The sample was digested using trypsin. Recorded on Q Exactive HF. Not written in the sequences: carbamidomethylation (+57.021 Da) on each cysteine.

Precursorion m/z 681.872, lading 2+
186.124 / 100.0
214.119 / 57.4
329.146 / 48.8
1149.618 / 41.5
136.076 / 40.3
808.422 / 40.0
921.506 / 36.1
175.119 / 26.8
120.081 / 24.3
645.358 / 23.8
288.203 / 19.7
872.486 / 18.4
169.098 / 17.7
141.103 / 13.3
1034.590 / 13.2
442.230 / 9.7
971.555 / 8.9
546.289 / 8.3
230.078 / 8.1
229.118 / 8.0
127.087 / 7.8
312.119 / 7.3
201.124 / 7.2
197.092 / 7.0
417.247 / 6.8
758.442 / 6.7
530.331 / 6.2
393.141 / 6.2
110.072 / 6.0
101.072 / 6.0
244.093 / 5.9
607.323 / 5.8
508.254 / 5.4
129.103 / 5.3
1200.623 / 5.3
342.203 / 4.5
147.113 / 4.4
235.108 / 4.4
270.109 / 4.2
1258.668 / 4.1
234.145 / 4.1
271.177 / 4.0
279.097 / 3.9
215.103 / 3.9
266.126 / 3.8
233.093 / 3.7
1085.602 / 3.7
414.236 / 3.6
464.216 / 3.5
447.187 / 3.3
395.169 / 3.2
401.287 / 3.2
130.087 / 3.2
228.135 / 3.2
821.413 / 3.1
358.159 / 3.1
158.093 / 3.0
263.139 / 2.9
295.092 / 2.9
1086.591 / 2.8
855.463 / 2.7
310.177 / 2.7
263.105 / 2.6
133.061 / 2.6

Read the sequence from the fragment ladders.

Taking the precursor at m/z 681.872 with its charge of 2+, we get a neutral mass of 1361.729 Da.

Stepping through the y ions from the C-terminus, beginning from water plus a proton (19.018):
y1 175.119: +156.101 = R
y2 288.203: +113.084 = L/I
y3 417.247: +129.044 = E
y4 546.289: +129.042 = E
y5 645.358: +99.069 = V
y6 808.422: +163.064 = Y
y7 921.506: +113.084 = L/I
y8 1034.590: +113.084 = L/I
y9 1149.618: +115.028 = D
Last y ion to whole peptide (MH+): 213.12 = possibly G + R, or N + V (order not shown)

From the N-terminus, the b series, with one proton (1.007) as its origin:
b2 214.119: +213.112 = possibly G + R, or N + V (order not shown)
b3 329.146: +115.027 = D
b4 442.230: +113.084 = L/I

What the steps support is <gap 213.112>DLLYVEELR; they leave the rest open. Leu and Ile weigh the same, so both are written L.

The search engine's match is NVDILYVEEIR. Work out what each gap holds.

213.112: NV, 213.111 by calculation
Calculated mass 1361.719 Da; observed 1361.729 Da.

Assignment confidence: very high
Labelled peaks:
y1	175.119
y2	288.203
y3	417.247
y4	546.289
y5	645.358
y6	808.422
y7	921.506
y8	1034.590
y9	1149.618
b2	214.119
b3	329.146
b4	442.230
y1-NH3	158.093
y2-NH3	271.177
b2-NH3	197.092
b3-NH3	312.119
a2	186.124
a4	414.236
int DI-CO	201.124
int VD	215.103
int DI	229.118
int YV	263.139
int DIL	342.203
int VEE	358.159
Imm-Y	136.076